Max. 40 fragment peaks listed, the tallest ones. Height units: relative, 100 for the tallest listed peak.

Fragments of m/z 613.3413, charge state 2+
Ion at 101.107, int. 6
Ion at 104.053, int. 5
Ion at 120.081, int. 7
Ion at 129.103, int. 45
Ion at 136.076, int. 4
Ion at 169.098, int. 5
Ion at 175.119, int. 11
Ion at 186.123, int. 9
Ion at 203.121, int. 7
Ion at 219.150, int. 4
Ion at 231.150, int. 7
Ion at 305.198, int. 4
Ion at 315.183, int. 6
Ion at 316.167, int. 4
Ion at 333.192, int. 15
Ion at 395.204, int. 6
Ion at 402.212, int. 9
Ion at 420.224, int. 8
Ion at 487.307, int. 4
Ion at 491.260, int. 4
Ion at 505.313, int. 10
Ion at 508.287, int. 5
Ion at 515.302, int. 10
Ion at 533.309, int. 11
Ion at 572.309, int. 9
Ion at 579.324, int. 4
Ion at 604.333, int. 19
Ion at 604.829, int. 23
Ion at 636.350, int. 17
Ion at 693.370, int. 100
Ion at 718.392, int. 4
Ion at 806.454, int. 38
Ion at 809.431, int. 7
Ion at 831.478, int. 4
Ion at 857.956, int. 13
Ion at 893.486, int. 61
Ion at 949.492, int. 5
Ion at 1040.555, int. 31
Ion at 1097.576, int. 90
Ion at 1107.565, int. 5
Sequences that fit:
- KGFSIGGALGYR | 0.99
Elemental formula: C56H88N16O15 | Calculated mass: 1224.6615 Da | Precursor mass error: +5.3 ppm | Matched intensity: 83% | Bond coverage: 10 of 11 | Protein's organism: Methanococcus maripaludis | Measured neutral mass: 1224.668 Da | Order taken from the database: G10-Y11
Labelled peaks: y1 = 175.119, y3 = 395.204, y4 = 508.287, y5 = 579.324, y6 = 636.350, y7 = 693.370, y8 = 806.454, y9 = 893.486, y10 = 1040.555, y11 = 1097.576, b2 = 186.123, b3 = 333.192, b4 = 420.224, b5 = 533.309, b8 = 718.392, b9 = 831.478, y4-NH3 = 491.260, b2-NH3 = 169.098, b3-H2O = 315.183, b3-NH3 = 316.167, b4-H2O = 402.212, b5-H2O = 515.302, a1 = 101.107, a3 = 305.198, a5 = 505.313, prec-H2O 2+ = 604.333, prec-NH3 2+ = 604.829, Imm-F = 120.081, Imm-Y = 136.076

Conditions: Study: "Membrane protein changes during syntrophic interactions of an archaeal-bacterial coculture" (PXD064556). Species listed for the study: Nitratidesulfovibrio vulgaris str. Hildenborough and Methanococcus maripaludis S2. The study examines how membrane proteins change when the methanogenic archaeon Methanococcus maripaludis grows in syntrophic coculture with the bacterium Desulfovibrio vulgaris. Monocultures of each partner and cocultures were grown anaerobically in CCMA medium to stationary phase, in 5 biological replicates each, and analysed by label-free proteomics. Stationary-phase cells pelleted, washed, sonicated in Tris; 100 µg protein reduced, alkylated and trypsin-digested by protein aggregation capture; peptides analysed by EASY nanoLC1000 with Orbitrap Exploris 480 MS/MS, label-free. Recorded for this sample: treatment: monoculture; material: whole cells; medium: CCMA medium, anaerobic, 37 °C; time: stationary phase. The protease here was trypsin. The spectra come from Orbitrap Exploris 480, and fragmentation was by HCD.